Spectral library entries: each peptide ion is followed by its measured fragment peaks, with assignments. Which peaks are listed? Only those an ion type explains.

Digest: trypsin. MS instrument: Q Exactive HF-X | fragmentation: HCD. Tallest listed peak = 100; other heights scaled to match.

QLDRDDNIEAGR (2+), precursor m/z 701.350
175.121:12 "y(1)"
232.144:5 "y(2)"
286.153:5 "y(3)-NH3"
303.181:23 "y(3)"
432.225:6 "y(4)"
523.261:24 "y(9)^2"
628.316:8 "b(5)"
659.356:19 "y(6)"
692.342:80 "p-H2O^2"
692.839:100 "p-NH3^2"
743.336:14 "b(6)"
774.391:8 "y(7)"
889.413:5 "y(8)"
1099.507:13 "b(9)"
Assignment confidence: 0.99